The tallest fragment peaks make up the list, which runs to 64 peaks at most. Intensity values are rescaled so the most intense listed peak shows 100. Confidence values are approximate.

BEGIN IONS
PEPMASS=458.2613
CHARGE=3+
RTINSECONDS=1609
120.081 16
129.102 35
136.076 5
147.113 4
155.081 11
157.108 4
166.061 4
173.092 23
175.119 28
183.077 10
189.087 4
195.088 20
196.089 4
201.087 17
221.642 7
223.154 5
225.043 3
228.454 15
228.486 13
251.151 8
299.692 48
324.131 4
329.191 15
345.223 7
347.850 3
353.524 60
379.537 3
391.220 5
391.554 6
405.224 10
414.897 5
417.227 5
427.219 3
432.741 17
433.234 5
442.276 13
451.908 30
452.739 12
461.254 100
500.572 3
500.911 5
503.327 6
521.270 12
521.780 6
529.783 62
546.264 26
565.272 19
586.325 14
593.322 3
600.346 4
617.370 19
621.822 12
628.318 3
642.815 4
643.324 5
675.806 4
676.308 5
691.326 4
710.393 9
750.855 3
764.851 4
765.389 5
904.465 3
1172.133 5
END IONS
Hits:
* RPYEPINSIKR (prob. 90%)
PTMs: none
Calculated mass: 1371.7623 Da
Matched intensity: 13%
Cleavages seen: 6 of 10
From protein: General transcription factor 3C polypeptide 2 (GTF3C2, Q8WUA4)
Measured neutral mass: 1371.762 Da
Order not fixed by the main ion series: R1-Y3, S8-K10
Peak annotations: y1 +R 175.12 | y4 +SIK 503.33 | y5 +N 617.37 | b3 +RPY 417.23 | b4 +E 546.26 | b5 +P 643.32 | y1-H2O 157.11 | y5-NH3 600.35 | b7-NH3^2 427.22 | Y immonium 136.08

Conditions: Biological source: Homo sapiens. Pull-down of endogenously NeonGreen-tagged DNA polymerase theta (Polθ) from nuclear extracts of HEK-293T knock-in cells to identify its binding partners, compared with the same beads incubated in extracts of untagged parental HEK cells. The study addresses how Polθ repairs DNA double-strand breaks in mitosis and interacts with homologous recombination proteins; three independent experiments were analysed. Conditions of this sample: strain: HEK-293T; material: nuclear extract; extract: mNeonGreen-Trap immunoprecipitation. Protease for the digest: trypsin. Instrument: Orbitrap Exploris 480, HCD.